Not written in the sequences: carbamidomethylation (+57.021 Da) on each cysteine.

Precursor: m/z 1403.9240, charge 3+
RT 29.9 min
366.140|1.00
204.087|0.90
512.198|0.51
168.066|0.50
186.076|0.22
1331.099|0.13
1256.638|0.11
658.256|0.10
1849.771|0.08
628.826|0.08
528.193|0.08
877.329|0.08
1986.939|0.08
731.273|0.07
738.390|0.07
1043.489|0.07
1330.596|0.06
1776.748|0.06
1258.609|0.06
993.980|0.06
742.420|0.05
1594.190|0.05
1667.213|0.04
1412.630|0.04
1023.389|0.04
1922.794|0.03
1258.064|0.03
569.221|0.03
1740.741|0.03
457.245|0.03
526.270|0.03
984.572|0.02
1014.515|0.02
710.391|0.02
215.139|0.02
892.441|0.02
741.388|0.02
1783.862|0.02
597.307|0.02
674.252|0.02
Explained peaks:
- y4, 526.270
- y5, 597.307
- y6, 710.391
- y9, 1043.489
- b7, 741.388
- b12, 1258.609
- oxonium HexNAc-2H2O, 168.066
- oxonium HexNAc-H2O, 186.076
- oxonium HexNAc, 204.087
- oxonium HexHexNAc, 366.140
- oxonium HexHexNAcFuc, 512.198
- oxonium Hex2HexNAc, 528.193
- Y0++, 892.441
- Y1++, 993.980
- Y0, 1783.862
- Y1, 1986.939
Peptide call: ALSQQNVSMDLATFMK with an N-glycan of about 2426 Da, composition not settled, 0.90

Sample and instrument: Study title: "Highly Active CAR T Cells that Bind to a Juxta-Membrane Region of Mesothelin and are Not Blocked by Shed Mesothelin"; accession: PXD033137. In terms of species, the sample is from Homo sapiens. The study maps the protease cleavage sites that release shed mesothelin (MSLN) from cells, to support an antibody and CAR T cells that bind the juxta-membrane region. Shed MSLN was immunoaffinity-purified from patient ascites, fractionated and trypsin-digested to identify its C-terminal ends by LC-MS. Experimental condition: extract: anti-MSLN affinity-purified shed MSLN, trypsin digest; fraction: fraction 5. Proteins were proteolysed with trypsin. Note that the instrument was Orbitrap Fusion.